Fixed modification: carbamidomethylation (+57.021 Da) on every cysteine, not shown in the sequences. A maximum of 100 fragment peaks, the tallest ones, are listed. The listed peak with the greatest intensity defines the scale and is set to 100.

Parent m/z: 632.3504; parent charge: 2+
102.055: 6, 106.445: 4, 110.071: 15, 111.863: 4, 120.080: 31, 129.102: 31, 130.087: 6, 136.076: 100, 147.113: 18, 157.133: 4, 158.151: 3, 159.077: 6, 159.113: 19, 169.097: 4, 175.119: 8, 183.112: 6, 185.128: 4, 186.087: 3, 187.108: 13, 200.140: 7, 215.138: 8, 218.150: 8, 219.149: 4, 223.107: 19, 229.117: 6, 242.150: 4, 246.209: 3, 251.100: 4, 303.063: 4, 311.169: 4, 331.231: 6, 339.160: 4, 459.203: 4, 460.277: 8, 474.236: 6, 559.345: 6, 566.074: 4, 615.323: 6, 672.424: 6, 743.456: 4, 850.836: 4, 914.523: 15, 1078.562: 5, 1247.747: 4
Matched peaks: {"y1+ +K": 147.11, "y2+ +A": 218.15, "y3+ +L": 331.23, "y4+ +E": 460.28, "y5+ +V": 559.35, "y6+ +L": 672.42, "y7+ +A": 743.46, "y9+ +GN": 914.52, "b2+ +VS": 187.11, "y1-H2O+": 129.10, "y1-NH3+": 130.09, "y2-H2O+": 200.14, "b2-H2O+": 169.10, "a2+": 159.11, "int. AL-CO": 157.13, "int. AL": 185.13, "int. NA": 186.09, "int. SY-CO": 223.11, "int. VE": 229.12, "int. SY": 251.10, "Imm-E": 102.06, "Imm-Y": 136.08}
Likeliest peptide: VSYGNALVELAK
Confidence: 99%
Modified residues: none
Chemical formula: C57H94N14O18
Calculated mass: 1262.6871 Da
Precursor mass error: -0.6 ppm
Matched intensity: 68%
Backbone bonds with an ion: 9 of 11
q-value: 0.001
Order not fixed by the main ion series: V1-S2, G4-N5

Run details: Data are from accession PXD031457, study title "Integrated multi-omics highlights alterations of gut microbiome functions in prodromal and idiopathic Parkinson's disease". Recorded for this sample: organism: human gut metagenome; material: feces. Proteins were cut into peptides with trypsin. The mass spectrometer was Q Exactive HF.